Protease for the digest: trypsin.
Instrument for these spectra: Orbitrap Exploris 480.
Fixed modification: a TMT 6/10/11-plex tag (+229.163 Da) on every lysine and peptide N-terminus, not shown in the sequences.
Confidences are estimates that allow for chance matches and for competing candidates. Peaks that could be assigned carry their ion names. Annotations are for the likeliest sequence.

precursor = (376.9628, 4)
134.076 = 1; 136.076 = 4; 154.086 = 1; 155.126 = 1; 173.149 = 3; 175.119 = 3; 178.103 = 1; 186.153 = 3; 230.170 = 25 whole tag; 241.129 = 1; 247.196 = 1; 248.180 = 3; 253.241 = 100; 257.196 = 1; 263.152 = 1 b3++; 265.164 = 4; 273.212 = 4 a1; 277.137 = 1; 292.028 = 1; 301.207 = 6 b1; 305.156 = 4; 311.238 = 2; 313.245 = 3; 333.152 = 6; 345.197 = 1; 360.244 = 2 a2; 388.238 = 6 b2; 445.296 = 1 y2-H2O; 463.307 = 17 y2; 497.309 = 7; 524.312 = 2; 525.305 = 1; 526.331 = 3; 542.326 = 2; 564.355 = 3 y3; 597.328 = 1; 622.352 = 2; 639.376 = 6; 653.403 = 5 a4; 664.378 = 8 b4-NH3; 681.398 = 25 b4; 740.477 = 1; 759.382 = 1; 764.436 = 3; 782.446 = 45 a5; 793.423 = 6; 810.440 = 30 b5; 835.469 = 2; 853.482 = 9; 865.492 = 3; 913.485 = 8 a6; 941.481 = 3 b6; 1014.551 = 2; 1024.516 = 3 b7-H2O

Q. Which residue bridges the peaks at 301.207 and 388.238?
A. A difference of 87.031 is observed; it matches serine (S), residue mass 87.032.

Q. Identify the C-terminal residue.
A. It is lysine (K).

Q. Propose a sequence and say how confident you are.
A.
1. ASHREMTSK, probability 99%

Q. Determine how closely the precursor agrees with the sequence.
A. The theoretical value, m/z 376.9631, yields a relative error of -0.8 ppm.